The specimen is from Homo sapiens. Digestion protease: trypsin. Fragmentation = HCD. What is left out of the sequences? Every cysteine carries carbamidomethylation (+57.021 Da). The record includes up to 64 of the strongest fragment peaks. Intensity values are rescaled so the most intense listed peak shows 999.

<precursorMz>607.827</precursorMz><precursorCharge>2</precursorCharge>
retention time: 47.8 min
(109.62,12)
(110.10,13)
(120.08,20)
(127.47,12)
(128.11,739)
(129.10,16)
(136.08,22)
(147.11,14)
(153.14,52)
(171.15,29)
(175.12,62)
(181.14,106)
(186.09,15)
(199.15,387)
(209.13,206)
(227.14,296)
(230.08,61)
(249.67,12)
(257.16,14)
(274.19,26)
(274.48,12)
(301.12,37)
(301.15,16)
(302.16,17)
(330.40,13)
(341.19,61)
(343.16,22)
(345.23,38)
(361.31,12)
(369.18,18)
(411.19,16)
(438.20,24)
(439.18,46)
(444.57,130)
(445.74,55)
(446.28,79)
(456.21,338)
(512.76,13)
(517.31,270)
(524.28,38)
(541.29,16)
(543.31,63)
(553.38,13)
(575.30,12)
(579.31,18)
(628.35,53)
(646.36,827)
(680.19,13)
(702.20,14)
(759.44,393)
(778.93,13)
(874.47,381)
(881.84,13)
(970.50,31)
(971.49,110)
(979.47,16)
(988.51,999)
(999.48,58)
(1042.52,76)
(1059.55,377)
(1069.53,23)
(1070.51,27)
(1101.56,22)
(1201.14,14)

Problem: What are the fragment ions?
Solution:
988.51: y9
646.36: y6
128.11: a1
759.44: y7
199.15: a2
874.47: y8
1059.55: y10
456.21: b4
227.14: b2
517.31: y5
209.13: b2-H2O
971.49: y9-NH3
446.28: y4
1042.52: y10-NH3
175.12: y1
341.19: b3
230.08: ND internal
628.35: y6-H2O
439.18: b4-NH3
345.23: y3
301.12: AND internal
970.50: y9-H2O
274.19: y2
438.20: b4-H2O
186.09: AN internal
257.16: y2-NH3

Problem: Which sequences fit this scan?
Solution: (ac)-LANDIEATAVR, 99%

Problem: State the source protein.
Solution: GDH/6PGL endoplasmic bifunctional protein (H6PD, O95479), residues 567 to 577.

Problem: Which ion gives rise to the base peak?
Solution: m/z 988.51 is assigned as y9, that is, the last 9 residues (NDIEATAVR), charge 1+.

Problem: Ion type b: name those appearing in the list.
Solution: b2, b3 and b4.